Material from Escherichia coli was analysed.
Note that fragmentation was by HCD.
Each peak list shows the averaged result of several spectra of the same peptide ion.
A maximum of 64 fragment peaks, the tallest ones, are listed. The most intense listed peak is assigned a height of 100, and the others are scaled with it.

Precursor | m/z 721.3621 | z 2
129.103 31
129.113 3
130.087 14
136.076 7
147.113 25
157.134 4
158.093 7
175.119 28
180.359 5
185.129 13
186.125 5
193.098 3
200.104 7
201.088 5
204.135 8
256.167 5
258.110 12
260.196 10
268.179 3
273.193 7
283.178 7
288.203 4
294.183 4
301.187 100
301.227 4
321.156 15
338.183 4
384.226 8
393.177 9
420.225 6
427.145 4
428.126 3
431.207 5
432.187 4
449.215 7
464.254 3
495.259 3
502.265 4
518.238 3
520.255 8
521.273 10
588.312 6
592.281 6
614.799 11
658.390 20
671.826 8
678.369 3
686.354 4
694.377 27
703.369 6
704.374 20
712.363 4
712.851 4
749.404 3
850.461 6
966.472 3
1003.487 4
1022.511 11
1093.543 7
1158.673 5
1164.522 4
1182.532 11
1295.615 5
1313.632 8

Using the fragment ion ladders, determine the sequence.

The precursor appears at m/z 721.3621 with charge 2+; its neutral mass is 1440.710 Da.

y ions in order from the C-terminus, measured from water plus a proton (19.018):
y1 147.113: +128.095 = K
y2 260.196: +113.083 = L/I
y ion 678.369: +418.173 = a gap (residues unknown)
y ion 749.404: +71.035 = A
y ion 850.461: +101.057 = T
y ion 1022.511: +172.050 = maybe D + G; order not shown
y ion 1093.543: +71.032 = A
y ion 1313.632: +220.089 = maybe G + Y; order not shown
Between the last y ion and the whole peptide (MH+): 128.08 = K

b ions, from the N-terminus, starting at a proton (1.007):
b2 186.125: +185.118 = maybe G + K; order not shown
b4 420.225: +234.100 = maybe A + Y, or F + S, or H + P; order not shown
b6 592.281: +172.056 = maybe D + G; order not shown
b ion 966.472: +374.191 = a gap (residues unknown)
b ion 1182.532: +216.060 = maybe D + T, or E + S; order not shown
b ion 1295.615: +113.083 = L/I
Difference between MH+ less water and the last b ion: 128.09 = K

b 186.125 plus y 1313.632 differs from the neutral mass plus two protons by 57.03 = G
b 186.125 plus y 1093.543 differs from the neutral mass plus two protons by 163.06 = Y
b 966.472 plus y 678.369 differs from the neutral mass plus two protons by 202.12 = a gap (residues unknown)

The steps fix KGYA(172.056 Da)TA(202.12 Da)(216.060 Da)LK, where a mass stands for residues that they leave open. Leu and Ile weigh the same, so both are written L.

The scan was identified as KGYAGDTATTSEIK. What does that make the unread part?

GD weighs 172.048, for the gap of 172.056.
TT weighs 202.095, for the gap of 202.12.
SE weighs 216.075, for the gap of 216.060.
Calculated mass 1440.710 Da; observed 1440.710 Da.

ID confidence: firm, 99%
Fragment annotation: 129.103 = y1-18, 130.087 = y1-17, 136.076 = Imm-Y, 147.113 = y1, 186.125 = b2, 260.196 = y2, 420.225 = b4, 518.238 = b11-18^2, 592.281 = b6, 678.369 = y6, 712.363 = precursor-18^2, 712.851 = precursor-17^2, 749.404 = y7, 850.461 = y8, 966.472 = b10, 1022.511 = y10, 1093.543 = y11, 1164.522 = b12-18, 1182.532 = b12, 1295.615 = b13, 1313.632 = y13